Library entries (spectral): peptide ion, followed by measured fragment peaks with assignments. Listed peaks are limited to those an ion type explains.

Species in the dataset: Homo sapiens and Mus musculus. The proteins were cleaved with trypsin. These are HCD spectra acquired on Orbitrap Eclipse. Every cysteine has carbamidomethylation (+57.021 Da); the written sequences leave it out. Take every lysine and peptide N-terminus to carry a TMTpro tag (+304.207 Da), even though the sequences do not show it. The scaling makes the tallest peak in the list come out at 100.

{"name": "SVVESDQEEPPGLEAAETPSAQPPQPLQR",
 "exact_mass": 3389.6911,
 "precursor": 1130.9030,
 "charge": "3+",
 "msms": [[155.081, 13, "int PG"], [175.119, 13, "y1"], [226.118, 17, "int QP"], [252.134, 19, "int PPG"], [323.171, 23, "int QPP"], [339.202, 11, "int QPL"], [365.218, 22, "int PPGL"], [384.188, 13, "int PSAQ"], [392.246, 34, "b1"], [397.208, 15, "int PGLE"], [491.315, 37, "b2"], [494.261, 24, "int PPGLE"], [496.288, 14, "y4-17"], [513.314, 40, "y4"], [565.298, 13, "int PPGLEA"], [590.383, 43, "b3"], [719.425, 40, "b4"], [738.425, 21, "y6"], [806.458, 11, "b5"], [818.451, 26, "y7-17"], [835.478, 100, "y7"], [921.484, 39, "b6"], [1049.542, 16, "b7"], [1178.584, 22, "b8"], [1218.657, 51, "y11"], [1307.627, 23, "b9"], [1319.705, 12, "y12"]]}
Probability correct: 99%

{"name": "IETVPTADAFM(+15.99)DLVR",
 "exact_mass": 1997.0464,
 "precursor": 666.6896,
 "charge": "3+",
 "msms": [[120.081, 9, "F immonium"], [171.113, 21, "int PT-28"], [175.119, 21, "y1"], [181.097, 18, "int PT-18"], [199.108, 11, "int PT"], [305.215, 14, "tag ion"], [385.172, 17, "int PTAD"], [387.272, 31, "y3"], [390.304, 21, "a1"], [418.299, 47, "b1"], [502.299, 12, "y4"], [547.342, 64, "b2"], [585.336, 11, "y5-64"], [620.394, 15, "a3"], [630.379, 50, "b3-18"], [648.389, 100, "b3"], [649.335, 8, "y5"], [719.463, 17, "a4"], [729.447, 16, "b4-18"], [732.405, 20, "y6-64"], [747.458, 33, "b4"], [796.402, 8, "y6"], [803.441, 40, "y7-64"], [867.439, 10, "y7"], [918.468, 29, "y8-64"], [982.466, 9, "y8"], [989.505, 28, "y9-64"], [1053.503, 8, "y9"], [1090.552, 24, "y10-64"], [1154.551, 7, "y10"], [1187.605, 26, "y11-64"]]}
Probability correct: 99%

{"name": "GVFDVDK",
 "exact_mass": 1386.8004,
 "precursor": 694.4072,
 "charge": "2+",
 "msms": [[120.081, 6, "F immonium"], [305.215, 62, "tag ion"], [334.241, 6, "a1"], [362.236, 72, "b1"], [433.310, 34, "a2"], [451.320, 100, "y1"], [461.305, 54, "b2"], [566.347, 38, "y2"], [580.378, 10, "a3"], [608.373, 17, "b3"], [665.416, 36, "y3"], [723.400, 88, "b4"], [780.442, 15, "y4"], [781.445, 15, "y4 iso1"], [822.469, 10, "b5"], [927.509, 10, "y5"], [937.494, 22, "b6"]]}
Probability correct: 99%

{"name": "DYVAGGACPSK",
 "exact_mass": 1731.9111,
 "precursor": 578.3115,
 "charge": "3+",
 "msms": [[136.075, 8, "Y immonium"], [186.087, 14, "int AGG"], [305.214, 25, "tag ion"], [318.206, 20, "y3(2+)"], [420.241, 50, "b1"], [451.320, 67, "y1"], [538.352, 68, "y2"], [555.310, 12, "a2"], [583.305, 100, "b2"], [635.405, 94, "y3"], [654.378, 13, "a3"], [682.373, 90, "b3"], [753.410, 29, "b4"], [810.432, 14, "b5"], [867.452, 51, "b6"], [910.495, 12, "a7"], [938.490, 20, "b7"]]}
Probability correct: 99%

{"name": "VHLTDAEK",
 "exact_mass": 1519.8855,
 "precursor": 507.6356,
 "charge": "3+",
 "msms": [[215.139, 2, "int LT"], [217.082, 4, "int TD"], [223.155, 4, "int HL-28"], [251.150, 6, "int HL"], [271.174, 39, "b2(2+)"], [305.214, 18, "tag ion"], [327.716, 5, "b3(2+)"], [369.235, 6, "b4-18(2+)"], [376.288, 22, "a1"], [378.240, 5, "b4(2+)"], [404.283, 100, "b1"], [426.749, 7, "b5-18(2+)"], [435.754, 13, "b5(2+)"], [451.320, 32, "y1"], [467.225, 2, "int HLTD"], [513.347, 13, "a2"], [541.342, 51, "b2"], [562.352, 4, "y2-18"], [580.363, 13, "y2"], [651.400, 15, "y3"], [766.426, 10, "y4"], [867.473, 9, "y5"], [870.500, 2, "b5"]]}
Probability correct: 99%

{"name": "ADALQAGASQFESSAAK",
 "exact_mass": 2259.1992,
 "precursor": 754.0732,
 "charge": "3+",
 "msms": [[120.081, 13, "F immonium"], [198.087, 6, "int SQ-18"], [200.103, 9, "int QA"], [216.098, 20, "int SQ"], [249.123, 6, "int FE-28"], [277.118, 9, "int FE"], [305.215, 9, "tag ion"], [376.252, 9, "b1"], [451.320, 49, "y1"], [491.279, 36, "b2"], [522.357, 63, "y2"], [562.316, 100, "b3"], [593.394, 29, "y3"], [647.405, 10, "a4"], [675.400, 91, "b4"], [680.426, 20, "y4"], [767.458, 28, "y5"], [775.463, 9, "a5"], [803.458, 59, "b5"], [874.495, 30, "b6"], [896.501, 16, "y6"], [931.516, 29, "b7"], [974.559, 6, "a8"], [1002.553, 21, "b8"], [1043.569, 11, "y7"], [1071.575, 9, "b9-18"], [1089.585, 8, "b9"]]}
Probability correct: 99%